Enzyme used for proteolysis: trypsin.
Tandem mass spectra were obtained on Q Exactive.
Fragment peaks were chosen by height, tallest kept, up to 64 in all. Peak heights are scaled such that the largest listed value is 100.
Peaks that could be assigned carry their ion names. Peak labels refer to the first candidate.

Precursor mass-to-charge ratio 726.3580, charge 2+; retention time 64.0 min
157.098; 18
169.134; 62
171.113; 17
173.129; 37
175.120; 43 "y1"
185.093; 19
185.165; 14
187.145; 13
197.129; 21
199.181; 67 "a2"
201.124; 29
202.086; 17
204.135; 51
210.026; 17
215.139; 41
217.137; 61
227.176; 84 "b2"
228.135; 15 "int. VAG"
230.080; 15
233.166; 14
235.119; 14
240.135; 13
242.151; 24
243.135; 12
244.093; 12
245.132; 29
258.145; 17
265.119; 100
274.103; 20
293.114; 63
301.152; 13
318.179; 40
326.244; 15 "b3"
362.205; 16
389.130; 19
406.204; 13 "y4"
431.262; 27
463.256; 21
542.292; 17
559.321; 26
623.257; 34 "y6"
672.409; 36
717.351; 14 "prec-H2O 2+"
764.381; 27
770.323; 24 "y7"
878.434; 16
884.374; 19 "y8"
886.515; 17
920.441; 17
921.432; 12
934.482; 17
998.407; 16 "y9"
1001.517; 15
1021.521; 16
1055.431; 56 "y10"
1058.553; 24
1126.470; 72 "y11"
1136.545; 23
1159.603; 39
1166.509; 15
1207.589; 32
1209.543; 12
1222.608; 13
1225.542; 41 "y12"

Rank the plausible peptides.
ILVAGNNFGC[Carbamidomethyl]GSSR
Confidence: 99%
Other contenders: none

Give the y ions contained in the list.
y1, y4, y6, y7, y8, y9, y10, y11 and y12.

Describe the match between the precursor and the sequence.
Compared with the calculated m/z (726.3566), the error amounts to +1.9 ppm.